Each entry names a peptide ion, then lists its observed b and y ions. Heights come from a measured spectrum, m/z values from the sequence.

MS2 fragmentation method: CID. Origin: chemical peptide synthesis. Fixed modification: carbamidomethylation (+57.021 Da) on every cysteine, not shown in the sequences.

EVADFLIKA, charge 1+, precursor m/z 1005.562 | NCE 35
300.1554 1 b3
331.2340 5 y3
415.1823 7 b4
444.3181 9 y4
562.2507 10 b5
591.3865 40 y5
675.3348 100 b6
706.4134 11 y6
777.4505 9 y7
788.4189 77 b7
876.5189 8 y8
916.5139 12 b8

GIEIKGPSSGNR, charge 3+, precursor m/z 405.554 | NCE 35
145.0846 1 y2²⁺
171.1128 11 b2
175.1190 1 y1
217.1113 1 y4²⁺
260.6273 1 y5²⁺
271.1708 1 b5²⁺
289.1619 1 y2
299.6816 1 b6²⁺
300.1554 2 b3
309.1537 1 y6²⁺
337.6645 3 y7²⁺
346.1833 1 y3
348.2080 1 b7²⁺
391.7240 1 b8²⁺
401.7119 1 y8²⁺
413.2395 1 b4
433.2154 1 y4
435.2400 1 b9²⁺
458.2540 11 y9²⁺
520.2474 1 y5
520.7722 1 b11²⁺
522.7753 100 y10²⁺
541.3344 1 b5
579.3173 1 y11²⁺
598.3559 1 b6
617.3002 1 y6
674.3217 1 y7
782.4407 1 b8
802.4166 1 y8
926.4942 1 b10

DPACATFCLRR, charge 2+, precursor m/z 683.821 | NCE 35
284.1241 1 b3
331.2201 1 y2
376.2052 1 y5²⁺
444.1548 1 b4
444.3041 1 y3
515.1918 1 b5
542.2629 1 y8²⁺
577.7815 1 y9²⁺
596.7655 1 b10²⁺
604.3348 1 y4
616.2396 1 b6
626.3079 100 y10²⁺
751.4032 1 y5
763.3079 1 b7
852.4509 1 y6
923.3386 1 b8
923.4880 1 y7
1036.4226 1 b9
1083.5187 1 y8
1154.5558 1 y9
1192.5238 1 b10
1251.6085 1 y10

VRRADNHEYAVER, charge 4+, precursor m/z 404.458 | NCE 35
138.0975 1 b3³⁺
161.7765 1 b4³⁺
175.1190 22 y1
202.1186 3 y3²⁺
206.6426 1 b3²⁺
237.6372 3 y4²⁺
242.1611 1 b4²⁺
256.1768 1 b2
283.8195 13 b7³⁺
299.6746 31 b5²⁺
304.1616 38 y2
319.1689 9 y5²⁺
326.8336 92 b8³⁺
339.8298 1 y8³⁺
356.6961 12 b6²⁺
378.1721 1 y9³⁺
381.1881 83 b9³⁺
383.6901 2 y6²⁺
403.2299 1 y3
404.8671 1 b10³⁺
412.2779 9 b3
425.2256 100 b7²⁺
437.8899 2 b11³⁺
452.2196 1 y7²⁺
453.8849 1 y11³⁺
474.2671 75 y4
483.3150 1 b4
489.7468 58 b8²⁺
509.2411 13 y8²⁺
566.7545 1 y9²⁺
571.2785 14 b9²⁺
598.3420 6 b5
602.2731 1 y10²⁺
606.7971 27 b10²⁺
637.3304 39 y5
656.3312 5 b11²⁺
680.3237 1 y11²⁺
712.3849 1 b6
720.8525 1 b12²⁺
758.3742 1 y12²⁺
766.3730 4 y6
849.4438 1 b7

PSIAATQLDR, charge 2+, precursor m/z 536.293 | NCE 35
175.1190 10 y1
185.0921 16 b2
290.1459 10 y2
298.1761 23 b3
352.1903 2 y6²⁺
369.2133 28 b4
403.2299 18 y3
440.2504 23 b5
444.2509 6 y8²⁺
487.7669 3 y9²⁺
531.2885 13 y4
541.2980 1 b6
632.3362 73 y5
669.3566 5 b7
703.3734 90 y6
774.4105 100 y7
782.4407 5 b8
887.4945 47 y8
897.4677 13 b9
974.5266 23 y9